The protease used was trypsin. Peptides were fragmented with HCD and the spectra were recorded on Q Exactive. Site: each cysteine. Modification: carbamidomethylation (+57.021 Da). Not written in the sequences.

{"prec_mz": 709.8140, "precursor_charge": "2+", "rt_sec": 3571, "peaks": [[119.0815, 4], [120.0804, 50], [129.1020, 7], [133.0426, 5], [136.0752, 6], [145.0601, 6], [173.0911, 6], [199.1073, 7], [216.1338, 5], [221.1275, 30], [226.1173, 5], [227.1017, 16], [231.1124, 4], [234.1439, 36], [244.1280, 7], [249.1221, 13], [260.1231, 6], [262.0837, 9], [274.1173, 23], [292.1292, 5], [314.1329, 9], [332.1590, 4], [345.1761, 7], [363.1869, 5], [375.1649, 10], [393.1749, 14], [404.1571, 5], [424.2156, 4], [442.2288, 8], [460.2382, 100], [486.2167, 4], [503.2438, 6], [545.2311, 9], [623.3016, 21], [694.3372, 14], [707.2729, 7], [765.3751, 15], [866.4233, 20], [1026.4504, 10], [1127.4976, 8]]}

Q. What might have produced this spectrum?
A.
- [+43.0058]-TFTCTAAYPESK, probability 0.90

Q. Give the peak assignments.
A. {"120.0804": "imm. F", "129.1020": "y1-H2O", "133.0426": "imm. C(cam)", "136.0752": "imm. Y", "145.0601": "b1", "173.0911": "int TA", "199.1073": "int PE-CO", "216.1338": "y2-H2O", "221.1275": "int FT-CO", "226.1173": "int TAA-H2O", "227.1017": "int PE", "231.1124": "int FT-H2O", "234.1439": "y2", "244.1280": "int TAA", "249.1221": "int FT", "262.0837": "int TC", "274.1173": "b2-H2O", "292.1292": "b2", "314.1329": "int PES", "332.1590": "int AYP", "345.1761": "y3-H2O", "363.1869": "y3", "375.1649": "b3-H2O", "393.1749": "b3", "404.1571": "int CTAA", "442.2288": "y4-H2O", "460.2382": "y4", "623.3016": "y5", "694.3372": "y6", "707.2729": "b6-H2O", "765.3751": "y7", "866.4233": "y8", "1026.4504": "y9", "1127.4976": "y10"}

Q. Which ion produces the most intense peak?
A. m/z 460.2382 corresponds to y4, i.e. the last 4 residues (PESK), charge 1+.

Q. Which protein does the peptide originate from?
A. Immunoglobulin heavy constant alpha 1 (IGHA1, P01876, Homo sapiens), residues 201 to 212.

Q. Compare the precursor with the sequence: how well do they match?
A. The calculated m/z equals 709.8165; accordingly, the error equals -3.5 ppm.